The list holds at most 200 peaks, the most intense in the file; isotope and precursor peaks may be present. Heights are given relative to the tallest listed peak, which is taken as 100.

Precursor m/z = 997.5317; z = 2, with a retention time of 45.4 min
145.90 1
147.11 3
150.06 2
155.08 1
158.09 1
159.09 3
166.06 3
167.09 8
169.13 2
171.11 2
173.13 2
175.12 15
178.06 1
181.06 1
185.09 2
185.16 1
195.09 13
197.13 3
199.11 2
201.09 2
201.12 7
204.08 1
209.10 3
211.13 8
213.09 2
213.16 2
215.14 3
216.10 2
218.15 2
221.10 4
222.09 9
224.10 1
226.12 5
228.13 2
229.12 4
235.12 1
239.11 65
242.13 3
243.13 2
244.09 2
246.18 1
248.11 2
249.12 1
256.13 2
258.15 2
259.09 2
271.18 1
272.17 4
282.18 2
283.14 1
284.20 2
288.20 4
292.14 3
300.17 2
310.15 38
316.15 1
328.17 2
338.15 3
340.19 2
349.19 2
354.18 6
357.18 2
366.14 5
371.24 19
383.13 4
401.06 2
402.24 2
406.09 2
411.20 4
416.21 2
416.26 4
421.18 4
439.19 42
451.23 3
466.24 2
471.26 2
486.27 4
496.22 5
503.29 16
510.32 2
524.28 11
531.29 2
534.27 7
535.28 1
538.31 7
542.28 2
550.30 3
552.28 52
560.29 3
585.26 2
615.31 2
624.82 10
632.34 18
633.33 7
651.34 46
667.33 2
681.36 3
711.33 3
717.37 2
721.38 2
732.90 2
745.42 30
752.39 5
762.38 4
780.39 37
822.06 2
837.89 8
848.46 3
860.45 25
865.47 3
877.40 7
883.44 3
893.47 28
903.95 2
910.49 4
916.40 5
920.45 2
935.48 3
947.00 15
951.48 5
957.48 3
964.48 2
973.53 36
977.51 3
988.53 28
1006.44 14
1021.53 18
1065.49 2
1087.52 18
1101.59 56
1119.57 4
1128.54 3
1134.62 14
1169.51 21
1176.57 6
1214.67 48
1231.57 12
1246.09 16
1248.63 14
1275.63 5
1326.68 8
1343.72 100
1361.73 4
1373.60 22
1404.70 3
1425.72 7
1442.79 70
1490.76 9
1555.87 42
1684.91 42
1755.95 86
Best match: THAELVELQLDIESQLR, 99%
Molecular formula: C86H144N24O30
Calculated mass: 1993.0480 Da
Explained intensity: 72%
Bond coverage: 16 of 16
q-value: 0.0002
Precursor neutral mass: 1993.049 Da
Order not shown by the fragments: none
Annotated peaks: 158.09: y1-NH3, 175.12: y1, 185.16: int(LV-CO), 201.09: int(AE), 201.12: int(VE-CO), 209.10: int(HA), 213.16: int(LV), 215.14: int(EL-CO), 216.10: int(SQ), 221.10: b2-H2O, 229.12: int(VE), 239.11: b2, 243.13: int(EL), 271.18: y2-NH3, 288.20: y2, 292.14: b3-H2O, 310.15: b3, 338.15: int(HAE), 357.18: int(QLD), 411.20: a4, 416.26: y3, 421.18: b4-H2O, 439.19: b4, 451.23: int(HAEL), 486.27: y4-NH3, 503.29: y4, 524.28: a5, 534.27: b5-H2O, 552.28: b5, 615.31: y5-NH3, 632.34: y5, 633.33: y5 isotope, 651.34: b6, 745.42: y6, 752.39: a7, 762.38: b7-H2O, 780.39: b7, 860.45: y7, 865.47: a8, 893.47: b8, 947.00: y16²⁺, 973.53: y8, 988.53: precursor-H2O²⁺, 1021.53: b9, 1101.59: y9, 1134.62: b10, 1214.67: y10, 1326.68: y11-NH3, 1343.72: y11, 1442.79: y12, 1555.87: y13, 1684.91: y14, 1755.95: y15

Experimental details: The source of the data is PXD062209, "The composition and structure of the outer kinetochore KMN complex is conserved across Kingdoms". In terms of species, the sample is from Arabidopsis thaliana. Sample details: material: cell suspension culture; extract: GSrhino affinity purification, on-bead digest. Cleaved with trypsin. Acquired on Q Exactive.